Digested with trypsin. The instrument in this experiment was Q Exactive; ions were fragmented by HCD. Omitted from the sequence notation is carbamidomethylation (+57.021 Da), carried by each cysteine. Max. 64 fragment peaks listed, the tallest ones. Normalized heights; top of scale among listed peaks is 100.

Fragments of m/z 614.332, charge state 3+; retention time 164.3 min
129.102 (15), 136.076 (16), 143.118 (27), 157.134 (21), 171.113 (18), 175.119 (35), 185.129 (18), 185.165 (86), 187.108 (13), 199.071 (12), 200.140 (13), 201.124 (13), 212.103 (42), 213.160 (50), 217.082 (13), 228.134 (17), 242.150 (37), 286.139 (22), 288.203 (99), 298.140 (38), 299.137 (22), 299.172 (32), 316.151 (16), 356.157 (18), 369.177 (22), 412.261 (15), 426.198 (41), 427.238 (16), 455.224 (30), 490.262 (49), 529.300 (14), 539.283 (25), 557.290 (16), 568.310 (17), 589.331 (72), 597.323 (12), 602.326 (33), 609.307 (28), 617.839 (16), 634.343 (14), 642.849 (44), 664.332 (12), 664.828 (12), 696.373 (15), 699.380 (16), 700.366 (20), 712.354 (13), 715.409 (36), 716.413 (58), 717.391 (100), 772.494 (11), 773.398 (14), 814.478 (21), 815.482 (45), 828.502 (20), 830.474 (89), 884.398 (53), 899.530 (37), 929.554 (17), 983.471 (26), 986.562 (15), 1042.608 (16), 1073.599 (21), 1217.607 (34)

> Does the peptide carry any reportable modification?
None to report.

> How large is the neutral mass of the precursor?
The neutral mass is 1839.974 Da, from (m/z − 1.00728) × 3.

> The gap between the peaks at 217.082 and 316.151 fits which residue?
Observed difference: 99.069. Matching residue: valine (V). Residue mass: 99.068.

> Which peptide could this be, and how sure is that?
* ESVAGIPNSGVIQVSDLR, high

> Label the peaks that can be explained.
143.118 internal VA-CO, 171.113 internal VA, 175.119 y1, 185.165 internal VI-CO, 187.108 internal SV, 199.071 b2-H2O, 200.140 internal QV-CO, 212.103 internal PN, 213.160 internal VI, 217.082 b2, 228.134 internal QV, 242.150 internal IQ, 288.203 y2, 298.140 b3-H2O, 299.137 internal PNS, 316.151 b3, 356.157 internal PNSG, 369.177 b4-H2O, 426.198 b5-H2O, 455.224 internal PNSGV, 490.262 y4, 529.300 a6, 539.283 b6-H2O, 557.290 b6, 568.310 internal PNSGVI, 589.331 y5, 634.343 y12-NH3(2+), 642.849 y12(2+), 700.366 y6-NH3, 717.391 y6, 830.474 y7, 986.562 y9, 1073.599 y10
Probable co-eluting peptide: ALNLVLGQIER, charge 2, m/z 613.37; its peaks: 185.129 b2, 299.172 b3, 602.326 y5, 715.409 y6, 814.478 y7